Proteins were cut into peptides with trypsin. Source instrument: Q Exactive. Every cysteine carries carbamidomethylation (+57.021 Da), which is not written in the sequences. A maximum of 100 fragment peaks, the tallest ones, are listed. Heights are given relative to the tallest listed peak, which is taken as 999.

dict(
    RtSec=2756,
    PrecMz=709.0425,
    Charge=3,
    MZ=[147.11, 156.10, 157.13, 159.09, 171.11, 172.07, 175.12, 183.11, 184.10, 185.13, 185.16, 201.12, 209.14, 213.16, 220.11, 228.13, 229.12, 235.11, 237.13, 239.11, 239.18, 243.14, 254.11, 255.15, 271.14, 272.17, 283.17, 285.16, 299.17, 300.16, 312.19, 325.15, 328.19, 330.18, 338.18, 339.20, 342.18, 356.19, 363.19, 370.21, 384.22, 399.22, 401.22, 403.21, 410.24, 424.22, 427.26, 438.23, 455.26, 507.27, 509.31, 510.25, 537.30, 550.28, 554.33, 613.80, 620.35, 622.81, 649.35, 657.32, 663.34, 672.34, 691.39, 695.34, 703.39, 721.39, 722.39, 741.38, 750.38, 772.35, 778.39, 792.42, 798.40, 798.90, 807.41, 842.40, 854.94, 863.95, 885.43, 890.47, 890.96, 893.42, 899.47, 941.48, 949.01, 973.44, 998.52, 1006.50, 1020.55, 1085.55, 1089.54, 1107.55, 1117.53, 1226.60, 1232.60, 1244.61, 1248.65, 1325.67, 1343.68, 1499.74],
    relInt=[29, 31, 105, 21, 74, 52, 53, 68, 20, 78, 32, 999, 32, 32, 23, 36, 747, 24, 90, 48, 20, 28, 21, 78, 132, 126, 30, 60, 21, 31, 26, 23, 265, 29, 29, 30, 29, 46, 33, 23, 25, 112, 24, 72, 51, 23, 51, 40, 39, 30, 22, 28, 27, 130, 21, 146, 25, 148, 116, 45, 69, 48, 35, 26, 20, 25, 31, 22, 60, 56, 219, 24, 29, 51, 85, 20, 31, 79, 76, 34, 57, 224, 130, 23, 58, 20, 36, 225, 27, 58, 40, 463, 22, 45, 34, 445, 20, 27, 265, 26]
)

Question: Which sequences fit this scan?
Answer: DLVALNGVVHTIDEVFMPR [0.99]

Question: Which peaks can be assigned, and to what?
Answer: 157.13 [internal AL-CO] | 171.11 [internal VA] | 172.07 [internal NG] | 175.12 [y1] | 185.13 [internal AL] | 185.16 [internal LV-CO] | 201.12 [a2] | 209.14 [internal VH-CO] | 213.16 [internal LV] | 228.13 [internal LN] | 229.12 [b2] | 237.13 [internal VH] | 239.11 [internal HT] | 255.15 [y2-NH3] | 271.14 [internal NGV] | 272.17 [y2] | 285.16 [internal LNG] | 299.17 [internal ALN] | 328.19 [b3] | 338.18 [internal VHT] | 370.21 [internal NGVV] | 384.22 [internal LNGV] | 399.22 [b4] | 403.21 [y3] | 550.28 [y4] | 613.80 [y10-H2O²⁺] | 622.81 [y10²⁺] | 649.35 [y5] | 663.34 [y11-H2O²⁺] | 672.34 [y11²⁺] | 741.38 [y13-H2O²⁺] | 750.38 [y13²⁺] | 778.39 [y6] | 798.40 [y14-H2O²⁺] | 798.90 [y14-NH3²⁺] | 807.41 [y14²⁺] | 854.94 [y15-H2O²⁺] | 863.95 [y15²⁺] | 890.47 [y16-H2O²⁺] | 890.96 [y16-NH3²⁺] | 893.42 [y7] | 899.47 [y16²⁺] | 949.01 [y17²⁺] | 1006.50 [y8] | 1089.54 [y9-H2O] | 1107.55 [y9] | 1226.60 [y10-H2O] | 1244.61 [y10] | 1325.67 [y11-H2O] | 1343.68 [y11]

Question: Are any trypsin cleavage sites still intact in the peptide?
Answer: Missed sites: 0.

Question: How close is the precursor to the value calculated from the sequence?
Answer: Theory gives m/z 709.0419; the error is then +0.9 ppm.

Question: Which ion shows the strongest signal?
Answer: For m/z 201.12, the assignment is a2: the first 2 residues (DL), charge 1+, minus CO.